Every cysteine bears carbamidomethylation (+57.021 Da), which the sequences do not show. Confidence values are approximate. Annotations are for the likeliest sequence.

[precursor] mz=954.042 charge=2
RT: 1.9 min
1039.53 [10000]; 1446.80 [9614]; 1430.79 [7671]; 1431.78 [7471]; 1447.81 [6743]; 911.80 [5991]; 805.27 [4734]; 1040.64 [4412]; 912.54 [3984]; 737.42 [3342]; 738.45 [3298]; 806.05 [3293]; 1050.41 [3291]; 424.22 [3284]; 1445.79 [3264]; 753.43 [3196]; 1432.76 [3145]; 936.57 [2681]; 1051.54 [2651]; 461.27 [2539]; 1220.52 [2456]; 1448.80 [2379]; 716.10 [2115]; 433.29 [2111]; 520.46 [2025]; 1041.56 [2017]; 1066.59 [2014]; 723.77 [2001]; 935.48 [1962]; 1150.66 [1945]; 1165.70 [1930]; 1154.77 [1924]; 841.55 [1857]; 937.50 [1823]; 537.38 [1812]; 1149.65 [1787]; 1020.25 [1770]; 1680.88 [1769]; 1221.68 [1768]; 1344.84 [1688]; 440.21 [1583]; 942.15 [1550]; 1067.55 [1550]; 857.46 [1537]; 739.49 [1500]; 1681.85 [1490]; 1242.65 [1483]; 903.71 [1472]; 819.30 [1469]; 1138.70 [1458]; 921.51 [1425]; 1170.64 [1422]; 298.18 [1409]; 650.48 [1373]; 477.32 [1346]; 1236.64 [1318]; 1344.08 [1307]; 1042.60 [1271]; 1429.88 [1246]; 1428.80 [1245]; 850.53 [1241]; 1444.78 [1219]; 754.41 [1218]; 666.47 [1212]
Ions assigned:
| m/z | ion |
|---|---|
| 1039.53 | b10-H2O+ |
| 1446.80 | y13+ |
| 1447.81 | y13+ iso1 |
| 805.27 | y14++ |
| 1040.64 | b10-H2O+ iso1 |
| 737.42 | y6+ |
| 1050.41 | y9+ |
| 424.22 | y3+ |
| 1051.54 | y9+ iso1 |
| 461.27 | b4+ |
| 433.29 | a4+ |
| 537.38 | y4+ |
| 1149.65 | y10+ |
| 1680.88 | y15+ |
| 857.46 | b8+ |
| 1681.85 | y15+ iso1 |
| 921.51 | y8+ |
| 1170.64 | b11+ |
| 298.18 | b3+ |
| 650.48 | y5+ |
| 1429.88 | y13-NH3+ |
| 1428.80 | y13-H2O+ |
| 850.53 | y7+ |
Potential peptides:
1) LIAYP[+15.9949]IAVEALSLIYNK (60%)
2) none of these (40%)
Observed mass: 1906.069 Da

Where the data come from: Digestion: trypsin. Measurements were performed with LTQ Orbitrap Velos as the instrument. Low-resolution MS/MS; allow 0.5 m/z on fragment masses.